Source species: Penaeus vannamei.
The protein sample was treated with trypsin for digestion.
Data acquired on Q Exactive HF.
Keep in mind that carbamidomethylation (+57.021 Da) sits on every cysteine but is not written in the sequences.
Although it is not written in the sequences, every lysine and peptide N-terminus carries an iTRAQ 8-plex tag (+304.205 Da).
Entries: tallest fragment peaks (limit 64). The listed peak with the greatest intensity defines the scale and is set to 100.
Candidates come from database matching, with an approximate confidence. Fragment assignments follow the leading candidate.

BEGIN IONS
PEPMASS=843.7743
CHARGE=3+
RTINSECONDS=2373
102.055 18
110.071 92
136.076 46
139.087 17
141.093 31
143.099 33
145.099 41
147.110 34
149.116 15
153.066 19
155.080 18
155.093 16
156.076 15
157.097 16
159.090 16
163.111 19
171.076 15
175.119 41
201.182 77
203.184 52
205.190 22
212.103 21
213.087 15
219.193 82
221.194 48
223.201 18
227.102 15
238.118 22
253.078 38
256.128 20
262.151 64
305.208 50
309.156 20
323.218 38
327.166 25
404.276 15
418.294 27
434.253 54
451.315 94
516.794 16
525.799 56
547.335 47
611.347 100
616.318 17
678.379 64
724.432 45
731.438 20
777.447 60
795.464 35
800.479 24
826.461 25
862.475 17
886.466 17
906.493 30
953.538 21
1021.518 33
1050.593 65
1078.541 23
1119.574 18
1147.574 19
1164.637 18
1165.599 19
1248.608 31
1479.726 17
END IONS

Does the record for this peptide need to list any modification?
No, there is none to report.

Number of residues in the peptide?
18 residues in total.

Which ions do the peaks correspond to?
451.315  y1
611.347  y2
724.432  y3
795.464  y4
953.538  y6
1050.593  y7
525.799  y7^2
1164.637  y8
434.253  b1
547.335  b2
678.379  b3
777.447  b4
906.493  b5
1021.518  b6
1078.541  b7
1479.726  b11
516.794  y7-H2O^2
1248.608  b9-H2O
238.118  int. PGT-H2O
256.128  int. PGT
327.166  int. PGTA
102.055  immonium E

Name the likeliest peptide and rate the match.
1. EIMVEDGSTVNPGTAICK (very strong, 99%)

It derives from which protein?
Dihydrolipoyllysine-residue succinyltransferase component of 2-oxoglutarate dehydrogenase complex, mitochondrial (C7M84_002578, A0A3R7MC33), residues 125 to 142.

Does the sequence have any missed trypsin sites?
None were missed.

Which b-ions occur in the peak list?
b1, b2, b3, b4, b5, b6, b7 and b11.